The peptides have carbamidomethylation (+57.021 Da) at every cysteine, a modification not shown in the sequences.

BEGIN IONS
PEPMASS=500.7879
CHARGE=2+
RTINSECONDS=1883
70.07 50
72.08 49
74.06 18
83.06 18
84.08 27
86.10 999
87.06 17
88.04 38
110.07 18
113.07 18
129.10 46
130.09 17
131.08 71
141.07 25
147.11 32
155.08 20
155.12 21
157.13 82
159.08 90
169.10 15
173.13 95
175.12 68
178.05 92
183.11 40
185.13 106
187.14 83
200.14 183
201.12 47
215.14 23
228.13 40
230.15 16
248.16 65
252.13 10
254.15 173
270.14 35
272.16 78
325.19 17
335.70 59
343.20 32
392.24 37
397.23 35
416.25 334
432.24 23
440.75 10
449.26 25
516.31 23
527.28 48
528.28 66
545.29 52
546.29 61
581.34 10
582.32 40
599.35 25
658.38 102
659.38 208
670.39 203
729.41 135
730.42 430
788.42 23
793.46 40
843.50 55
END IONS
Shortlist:
* ASIALEPATK, 99%
PTMs: none
Chemical formula: C44H77N11O15
Theoretical neutral mass: 999.5601 Da
Precursor error: +1.2 ppm
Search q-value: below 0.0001
From protein: Glycosyl transferase (RAM_01175, A0A9R0U5N7)
Peak labels: 70.07 (immonium P) | 74.06 (immonium T) | 84.08 (immonium K-NH3) | 86.10 (immonium L/I) | 129.10 (y1-H2O) | 130.09 (y1-NH3) | 131.08 (a2) | 141.07 (b2-H2O) | 147.11 (y1) | 157.13 (int. IA-CO) | 159.08 (b2) | 169.10 (int. PA) | 173.13 (int. SI-CO) | 183.11 (int. SI-H2O) | 185.13 (int. IA) | 201.12 (int. SI) | 230.15 (y2-H2O) | 248.16 (y2) | 252.13 (int. PAT-H2O) | 254.15 (b3-H2O) | 270.14 (int. PAT) | 272.16 (b3) | 325.19 (b4-H2O) | 343.20 (b4) | 416.25 (y4) | 527.28 (y5-H2O) | 545.29 (y5) | 658.38 (y6) | 729.41 (y7)

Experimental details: Material from Amycolatopsis mediterranei S699 was analysed. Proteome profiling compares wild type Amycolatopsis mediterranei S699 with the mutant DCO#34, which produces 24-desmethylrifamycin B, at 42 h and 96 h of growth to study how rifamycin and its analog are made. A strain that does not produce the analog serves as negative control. Sample conditions: material: cells. Protease used: trypsin. Data were collected on Q Exactive.